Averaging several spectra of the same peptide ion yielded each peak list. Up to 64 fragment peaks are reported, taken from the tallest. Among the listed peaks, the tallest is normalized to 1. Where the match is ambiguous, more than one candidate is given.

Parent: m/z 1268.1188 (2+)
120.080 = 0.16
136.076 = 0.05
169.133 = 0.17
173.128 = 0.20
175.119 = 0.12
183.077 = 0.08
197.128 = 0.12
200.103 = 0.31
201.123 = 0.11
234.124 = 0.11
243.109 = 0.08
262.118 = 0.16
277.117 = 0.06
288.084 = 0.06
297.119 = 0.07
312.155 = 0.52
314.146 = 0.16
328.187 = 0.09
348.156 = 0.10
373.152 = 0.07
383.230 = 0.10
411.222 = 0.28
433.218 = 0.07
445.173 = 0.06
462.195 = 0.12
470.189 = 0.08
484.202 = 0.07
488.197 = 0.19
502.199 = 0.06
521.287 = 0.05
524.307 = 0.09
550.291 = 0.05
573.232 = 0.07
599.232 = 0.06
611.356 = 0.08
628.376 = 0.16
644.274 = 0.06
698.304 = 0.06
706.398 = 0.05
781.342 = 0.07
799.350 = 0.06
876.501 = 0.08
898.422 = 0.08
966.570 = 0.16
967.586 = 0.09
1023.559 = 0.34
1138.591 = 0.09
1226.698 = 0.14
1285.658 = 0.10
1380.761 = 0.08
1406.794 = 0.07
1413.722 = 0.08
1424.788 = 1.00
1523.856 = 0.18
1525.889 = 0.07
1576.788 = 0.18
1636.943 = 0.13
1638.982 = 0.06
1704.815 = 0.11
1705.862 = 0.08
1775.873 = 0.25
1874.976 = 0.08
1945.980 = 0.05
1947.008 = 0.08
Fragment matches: 550.291 -> y5, 706.398 -> y6, 876.501 -> y8, 1023.559 -> y9, 1138.591 -> y10, 1285.658 -> y11, 1413.722 -> y12, 1576.788 -> y13, 1704.815 -> y14, 1775.873 -> y15, 1874.976 -> y16, 1945.980 -> y17, 200.103 -> b2, 314.146 -> b3, 183.077 -> b2-NH3, 297.119 -> b3-NH3, 573.232 -> b5-NH3, 644.274 -> b6-NH3, 348.156 -> int(FEA), 462.195 -> int(NFEA), 120.080 -> imm(F), 136.076 -> imm(Y), 1947.008 -> y17 M+1
Interpretation: AQNFEAVAQYQFDFGLRPSLAY
Estimated confidence: 99%
Other candidates: -
Modified residues: none; Calculated monoisotopic mass: 2534.2230 Da; Share of listed intensity explained: 33%; Bond coverage: 14 of 21; Protein match: Outer membrane porin C (ompC, P06996); Protein positions: 277-298; Protein's organism: Escherichia coli

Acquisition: organism=Escherichia coli. Fragmentation | HCD.